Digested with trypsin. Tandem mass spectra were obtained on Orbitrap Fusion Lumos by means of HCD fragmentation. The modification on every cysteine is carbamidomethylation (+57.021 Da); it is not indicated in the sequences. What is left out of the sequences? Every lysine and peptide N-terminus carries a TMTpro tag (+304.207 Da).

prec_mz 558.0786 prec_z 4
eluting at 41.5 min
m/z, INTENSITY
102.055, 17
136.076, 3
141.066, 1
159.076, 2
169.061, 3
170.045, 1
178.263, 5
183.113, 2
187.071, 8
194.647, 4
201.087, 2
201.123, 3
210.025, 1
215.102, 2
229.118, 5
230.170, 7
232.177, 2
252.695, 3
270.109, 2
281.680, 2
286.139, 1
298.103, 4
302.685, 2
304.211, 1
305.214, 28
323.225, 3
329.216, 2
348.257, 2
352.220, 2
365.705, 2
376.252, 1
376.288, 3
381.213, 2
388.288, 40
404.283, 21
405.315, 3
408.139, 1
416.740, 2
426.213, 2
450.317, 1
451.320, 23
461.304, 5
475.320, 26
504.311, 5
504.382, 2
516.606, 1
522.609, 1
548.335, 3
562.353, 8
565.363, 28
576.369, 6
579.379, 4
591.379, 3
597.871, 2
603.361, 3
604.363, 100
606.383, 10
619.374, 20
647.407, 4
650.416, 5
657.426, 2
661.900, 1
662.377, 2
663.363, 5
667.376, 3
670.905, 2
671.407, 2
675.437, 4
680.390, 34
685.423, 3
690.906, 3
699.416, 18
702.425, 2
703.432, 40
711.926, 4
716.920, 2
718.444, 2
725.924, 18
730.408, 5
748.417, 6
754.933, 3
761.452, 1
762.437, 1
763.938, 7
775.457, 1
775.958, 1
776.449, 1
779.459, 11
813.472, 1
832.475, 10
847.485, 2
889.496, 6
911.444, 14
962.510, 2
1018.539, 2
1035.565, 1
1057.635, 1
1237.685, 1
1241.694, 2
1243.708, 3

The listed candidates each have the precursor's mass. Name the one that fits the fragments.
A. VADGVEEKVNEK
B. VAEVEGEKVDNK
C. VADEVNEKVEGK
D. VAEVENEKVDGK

B: VAEVEGEKVDNK. Matches (b and y ions) = 3 for A, 18 for B, 4 for C and 9 for D.

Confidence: 99%
Peak assignments:
ion	m/z
Imm-E	102.055
internal EG-28	159.076
internal EG-18	169.061
internal EG	187.071
internal AE	201.087
internal EV-28	201.123
internal VD	215.102
internal EV	229.118
internal VEG	286.139
cleaved tag	305.214
a1	376.288
b1	404.283
y1	451.320
b2	475.320
y2-17	548.335
internal EK	562.353
y2	565.363
a3	576.369
y5-17(2+)	597.871
b3	604.363
y5(2+)	606.383
internal GEK	619.374
internal KVD	647.407
y6-18(2+)	661.900
y3-18	662.377
y3-17	663.363
y6(2+)	670.905
y6(2+) 13C	671.407
a4	675.437
y3	680.390
b4-18	685.423
y7-17(2+)	690.906
y7(2+)	699.416
b4	703.432
b8-18(2+)	716.920
internal GEKV	718.444
b8(2+)	725.924
internal EGEK	748.417
y8-18(2+)	754.933
y4-18	761.452
y4-17	762.437
y8(2+)	763.938
b9(2+)	775.457
b9(2+) 13C	775.958
internal EKVD	776.449
y4	779.459
y9(2+)	813.472
b5	832.475
b6	889.496
b7	1018.539